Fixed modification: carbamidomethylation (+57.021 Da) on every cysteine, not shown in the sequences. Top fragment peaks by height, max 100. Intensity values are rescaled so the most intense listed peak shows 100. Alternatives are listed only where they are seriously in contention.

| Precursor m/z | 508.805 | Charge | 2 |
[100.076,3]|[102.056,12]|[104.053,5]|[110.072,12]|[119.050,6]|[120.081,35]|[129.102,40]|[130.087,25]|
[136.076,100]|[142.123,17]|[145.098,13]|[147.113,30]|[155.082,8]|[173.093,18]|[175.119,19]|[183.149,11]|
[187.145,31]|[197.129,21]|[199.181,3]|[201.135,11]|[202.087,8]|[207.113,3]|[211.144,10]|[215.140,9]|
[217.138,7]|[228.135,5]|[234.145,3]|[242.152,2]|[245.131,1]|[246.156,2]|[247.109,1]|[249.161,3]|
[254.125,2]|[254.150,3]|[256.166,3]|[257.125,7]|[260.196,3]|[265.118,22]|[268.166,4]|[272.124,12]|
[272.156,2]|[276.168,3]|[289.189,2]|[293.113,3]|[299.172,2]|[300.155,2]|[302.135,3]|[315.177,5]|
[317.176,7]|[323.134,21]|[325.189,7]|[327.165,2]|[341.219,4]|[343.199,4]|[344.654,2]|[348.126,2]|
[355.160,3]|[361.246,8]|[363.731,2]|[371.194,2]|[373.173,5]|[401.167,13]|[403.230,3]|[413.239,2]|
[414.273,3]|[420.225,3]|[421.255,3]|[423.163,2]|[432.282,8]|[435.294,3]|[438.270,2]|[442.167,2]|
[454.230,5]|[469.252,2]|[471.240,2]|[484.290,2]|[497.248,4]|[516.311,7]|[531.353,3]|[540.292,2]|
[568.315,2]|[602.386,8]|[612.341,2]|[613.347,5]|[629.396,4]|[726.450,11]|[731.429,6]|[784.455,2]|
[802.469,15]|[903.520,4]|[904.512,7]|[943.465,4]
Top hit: ITAEAVATIK (0.99)
Elemental formula: C45H81N11O15
Intensity explained: 34%
Backbone bonds with an ion: 9 of 9
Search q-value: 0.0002
Neutral mass: 1015.595 Da
Order not shown by the fragments: none
Ion assignments: 147.113 = y1, 260.196 = y2, 361.246 = y3, 432.282 = y4, 531.353 = y5, 602.386 = y6, 731.429 = y7, 802.469 = y8, 903.520 = y9, 215.140 = b2, 129.102 = y1-H2O, 130.087 = y1-NH3, 414.273 = y4-H2O, 784.455 = y8-H2O, 197.129 = b2-H2O, 268.166 = b3-H2O, 187.145 = a2, 242.152 = AVA internal, 272.124 = AEA internal, 300.155 = EAV internal, 302.135 = TAE internal, 343.199 = AVAT internal, 371.194 = AEAV internal, 373.173 = TAEA internal, 102.056 = immonium E
Likely co-fragmented peptide: YEPLINAAK, charge 2, m/z 509.78; its peaks: 289.189 = y3, 293.113 = b2, 403.230 = y4, 629.396 = y6, 726.450 = y7

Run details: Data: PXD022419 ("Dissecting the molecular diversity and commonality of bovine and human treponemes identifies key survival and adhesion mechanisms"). The sample: material: cell pellet. Digest: trypsin. The instrument in this experiment was Q Exactive.